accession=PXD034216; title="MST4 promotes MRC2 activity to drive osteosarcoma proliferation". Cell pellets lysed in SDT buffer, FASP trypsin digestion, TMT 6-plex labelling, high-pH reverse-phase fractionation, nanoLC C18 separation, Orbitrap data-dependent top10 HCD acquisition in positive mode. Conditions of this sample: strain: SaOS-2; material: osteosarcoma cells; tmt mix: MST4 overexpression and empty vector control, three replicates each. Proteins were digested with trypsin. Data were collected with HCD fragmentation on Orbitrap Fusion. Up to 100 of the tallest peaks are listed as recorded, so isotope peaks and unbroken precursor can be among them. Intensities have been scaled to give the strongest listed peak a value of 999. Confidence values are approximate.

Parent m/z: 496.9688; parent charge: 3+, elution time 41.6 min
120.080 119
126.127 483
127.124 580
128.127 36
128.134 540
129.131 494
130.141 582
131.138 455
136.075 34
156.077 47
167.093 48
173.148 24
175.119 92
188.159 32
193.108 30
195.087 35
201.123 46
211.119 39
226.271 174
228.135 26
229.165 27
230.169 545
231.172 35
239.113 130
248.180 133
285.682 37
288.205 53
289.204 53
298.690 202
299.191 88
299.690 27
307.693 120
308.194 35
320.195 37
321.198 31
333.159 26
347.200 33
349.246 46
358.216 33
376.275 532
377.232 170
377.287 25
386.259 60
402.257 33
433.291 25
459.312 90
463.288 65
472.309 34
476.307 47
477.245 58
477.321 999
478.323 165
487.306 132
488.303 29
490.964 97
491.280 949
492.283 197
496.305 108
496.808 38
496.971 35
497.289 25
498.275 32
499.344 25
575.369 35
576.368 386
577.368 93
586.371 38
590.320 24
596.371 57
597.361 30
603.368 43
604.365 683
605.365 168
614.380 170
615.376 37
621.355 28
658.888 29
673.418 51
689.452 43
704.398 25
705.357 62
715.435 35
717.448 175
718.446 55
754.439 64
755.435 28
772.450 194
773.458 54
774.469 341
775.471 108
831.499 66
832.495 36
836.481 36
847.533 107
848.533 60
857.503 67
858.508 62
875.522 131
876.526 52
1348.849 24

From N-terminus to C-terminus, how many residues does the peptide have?
9 amino acid residues.

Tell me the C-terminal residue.
That is lysine (K).

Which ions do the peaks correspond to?
376.275	y1
477.321	y2
614.380	y3
307.693	y3^2+
358.216	y4^2+
772.450	y5
491.280	b2
604.365	b3
717.448	b4
774.469	b5
875.522	b6
459.312	y2-H2O
596.371	y3-H2O
298.690	y3-H2O^2+
754.439	y5-H2O
857.503	b6-H2O
349.246	a1
463.288	a2
576.368	a3
689.452	a4
490.964	precursor-H2O^3+
496.971	precursor^3+
211.119	TH-CO internal
228.135	NI internal
239.113	TH internal
120.080	immonium F
230.169	intact tag
126.127	reporter ion
127.124	reporter ion
128.127	reporter ion
128.134	reporter ion
129.131	reporter ion
130.141	reporter ion
131.138	reporter ion
231.172	intact tag iso1
299.191	y3-H2O^2+ iso1
299.690	y3-H2O^2+ iso2
308.194	y3^2+ iso1
478.323	y2 iso1
492.283	b2 iso1
577.368	a3 iso1
605.365	b3 iso1
718.446	b4 iso1
755.435	y5-H2O iso1
773.458	y5 iso1
775.471	b5 iso1
858.508	b6-H2O iso1
876.526	b6 iso1

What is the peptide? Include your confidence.
(tmt)-FNILGTHTK(tmt) [very high, 99%]

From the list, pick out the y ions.
y1, y2, y3, y4 and y5.